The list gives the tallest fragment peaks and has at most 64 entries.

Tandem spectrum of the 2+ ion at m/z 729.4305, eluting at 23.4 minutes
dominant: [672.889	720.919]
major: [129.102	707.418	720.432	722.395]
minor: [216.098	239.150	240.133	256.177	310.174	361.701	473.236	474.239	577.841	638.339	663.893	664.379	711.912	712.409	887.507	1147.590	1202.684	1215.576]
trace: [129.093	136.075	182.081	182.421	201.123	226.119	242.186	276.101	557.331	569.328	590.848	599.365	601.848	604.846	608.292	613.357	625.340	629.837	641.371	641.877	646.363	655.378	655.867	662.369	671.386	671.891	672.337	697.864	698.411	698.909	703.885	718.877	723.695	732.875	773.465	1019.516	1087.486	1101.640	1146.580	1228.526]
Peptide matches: {"VRTTINKNARATL": "very high"}
PTMs: none; Formula: C61H112N22O19; Theoretical neutral mass: 1456.8474 Da; Matched intensity: 38%; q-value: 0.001; Species: Homo sapiens; Neutral mass: 1456.846 Da; Order taken from the database: V1-R2, T4-I5, K7-R10
Fragment ions: b(2)-NH3 239.150 | b(2) 256.177 | b(10)-NH3++ 569.328 | b(10)++ 577.841 | y(11)++ 601.848 | b(11)-NH3++ 604.846 | b(11)++ 613.357 | b(12)-NH3++ 655.378 | b(12)++ 663.893 | y(12)-NH3++ 671.386 | y(12)-NH3++ isotope 671.891 | p-H2O++ 720.432 | p-NH3++ 720.919 | y(7) 773.465 | y(8) 887.507 | y(10) 1101.640 | y(11) 1202.684

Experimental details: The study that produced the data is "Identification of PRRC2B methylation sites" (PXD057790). The analysed material came from Homo sapiens. Conditions of this sample: strain: HEK 293T; extract: chymotrypsin digest. The protein sample was treated with chymotrypsin for digestion. The mass spectrometer used was Q Exactive, with HCD as the fragmentation method.